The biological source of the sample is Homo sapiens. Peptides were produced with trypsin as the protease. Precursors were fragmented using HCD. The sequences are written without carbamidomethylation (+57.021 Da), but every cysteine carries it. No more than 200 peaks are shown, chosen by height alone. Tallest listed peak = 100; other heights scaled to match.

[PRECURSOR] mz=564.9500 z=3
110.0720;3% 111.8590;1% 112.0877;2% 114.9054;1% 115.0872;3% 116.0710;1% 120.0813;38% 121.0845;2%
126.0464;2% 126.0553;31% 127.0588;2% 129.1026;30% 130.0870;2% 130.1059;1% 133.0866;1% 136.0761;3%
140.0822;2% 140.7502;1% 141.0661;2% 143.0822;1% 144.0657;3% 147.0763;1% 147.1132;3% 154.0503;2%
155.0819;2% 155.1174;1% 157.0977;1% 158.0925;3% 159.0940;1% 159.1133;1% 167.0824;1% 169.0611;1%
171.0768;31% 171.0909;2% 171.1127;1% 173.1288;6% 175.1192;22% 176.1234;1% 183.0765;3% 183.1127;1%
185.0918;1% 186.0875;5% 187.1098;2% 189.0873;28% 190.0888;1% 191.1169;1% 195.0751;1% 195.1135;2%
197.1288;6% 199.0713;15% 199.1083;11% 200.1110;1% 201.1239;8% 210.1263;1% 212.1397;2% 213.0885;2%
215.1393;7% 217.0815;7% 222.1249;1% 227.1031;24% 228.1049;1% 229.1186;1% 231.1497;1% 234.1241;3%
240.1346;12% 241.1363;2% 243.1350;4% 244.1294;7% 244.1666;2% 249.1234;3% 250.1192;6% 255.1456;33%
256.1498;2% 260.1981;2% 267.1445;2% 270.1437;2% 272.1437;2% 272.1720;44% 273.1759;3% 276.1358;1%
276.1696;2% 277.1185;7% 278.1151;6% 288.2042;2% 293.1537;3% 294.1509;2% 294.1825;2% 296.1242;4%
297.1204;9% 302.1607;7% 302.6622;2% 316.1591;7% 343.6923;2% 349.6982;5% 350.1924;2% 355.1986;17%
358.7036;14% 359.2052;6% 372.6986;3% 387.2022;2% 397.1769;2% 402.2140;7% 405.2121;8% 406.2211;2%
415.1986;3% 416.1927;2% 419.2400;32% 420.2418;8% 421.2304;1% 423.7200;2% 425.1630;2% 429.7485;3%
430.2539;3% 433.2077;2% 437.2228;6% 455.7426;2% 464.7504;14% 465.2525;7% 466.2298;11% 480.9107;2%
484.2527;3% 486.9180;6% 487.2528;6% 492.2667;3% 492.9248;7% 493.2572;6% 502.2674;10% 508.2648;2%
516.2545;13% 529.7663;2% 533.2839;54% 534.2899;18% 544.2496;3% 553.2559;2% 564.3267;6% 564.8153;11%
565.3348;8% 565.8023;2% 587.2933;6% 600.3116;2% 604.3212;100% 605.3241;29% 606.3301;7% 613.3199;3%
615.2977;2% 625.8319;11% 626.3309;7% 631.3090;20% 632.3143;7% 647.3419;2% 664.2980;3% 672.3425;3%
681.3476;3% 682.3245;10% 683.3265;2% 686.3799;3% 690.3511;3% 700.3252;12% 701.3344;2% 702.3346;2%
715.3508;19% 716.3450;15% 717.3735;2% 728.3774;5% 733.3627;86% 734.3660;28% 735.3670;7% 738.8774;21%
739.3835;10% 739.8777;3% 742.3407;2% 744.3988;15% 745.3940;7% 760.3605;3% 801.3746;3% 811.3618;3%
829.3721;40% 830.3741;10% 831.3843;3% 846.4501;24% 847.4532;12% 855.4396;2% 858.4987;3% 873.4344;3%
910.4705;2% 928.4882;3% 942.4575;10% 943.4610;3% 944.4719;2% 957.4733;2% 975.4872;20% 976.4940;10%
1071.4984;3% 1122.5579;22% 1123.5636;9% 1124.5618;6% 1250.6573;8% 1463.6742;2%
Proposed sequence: ESPEKFQ[+0.9840]IEANFPR (90%)
Chemical formula: C76H113N19O25
Calculated monoisotopic mass: 1691.8155 Da
Error: +7.5 ppm
Share of listed intensity explained: 67%
Bonds covered: 12 of 13
Neutral mass: 1691.828 Da
Fragment matches: 112.0877 = R-NH3 immonium; 120.0813 = F immonium; 121.0845 = F immonium iso1; 157.0977 = internal SP-CO; 158.0925 = y1-NH3; 159.0940 = y1-NH3 iso1; 167.0824 = internal SP-H2O; 175.1192 = y1; 176.1234 = y1 iso1; 185.0918 = internal SP; 186.0875 = internal AN; 189.0873 = a2; 190.0888 = a2 iso1; 199.0713 = b2-H2O; 199.1083 = internal PE-CO; 200.1110 = internal PE-CO iso1; 210.1263 = y3++; 215.1393 = internal Q[+0.9840]I-CO; 217.0815 = b2; 227.1031 = internal PE; 228.1049 = internal PE iso1; 243.1350 = internal Q[+0.9840]I; 249.1234 = internal FQ[+0.9840]-CO; 255.1456 = y2-NH3; 256.1498 = y2-NH3 iso1; 267.1445 = y4++; 272.1720 = y2; 273.1759 = y2 iso1; 276.1696 = internal KF; 277.1185 = internal FQ[+0.9840]; 294.1509 = y5-NH3++; 296.1242 = b3-H2O; 355.1986 = internal PEK; 387.2022 = internal EKF-H2O; 402.2140 = y3-NH3; 405.2121 = internal EKF; 419.2400 = y3; 420.2418 = y3 iso1; 425.1630 = b4-H2O; 492.9248 = y12+++; 493.2572 = y12+++ iso1; 502.2674 = internal PEKF; 516.2545 = y4-NH3; 533.2839 = y4; 534.2899 = y4 iso1; 587.2933 = y5-NH3; 604.3212 = y5; 605.3241 = y5 iso1; 606.3301 = y5 iso2; 625.8319 = y10++; 626.3309 = y10++ iso1; 631.3090 = internal PEKFQ[+0.9840]; 632.3143 = internal PEKFQ[+0.9840] iso1; 681.3476 = y11-H2O++; 690.3511 = y11++; 700.3252 = b6-H2O; 701.3344 = b6-H2O iso1; 702.3346 = b6-H2O iso2; 715.3508 = y6-H2O; 733.3627 = y6; 734.3660 = y6 iso1; 735.3670 = y6 iso2; 738.8774 = y12++; 739.3835 = y12++ iso1; 829.3721 = b7-H2O; 830.3741 = b7-H2O iso1; 831.3843 = b7-H2O iso2; 846.4501 = y7; 847.4532 = y7 iso1; 942.4575 = b8-H2O; 943.4610 = b8-H2O iso1; 944.4719 = b8-H2O iso2; 957.4733 = y8-H2O; 975.4872 = y8; 976.4940 = y8 iso1; 1071.4984 = b9-H2O; 1122.5579 = y9; 1123.5636 = y9 iso1; 1124.5618 = y9 iso2; 1250.6573 = y10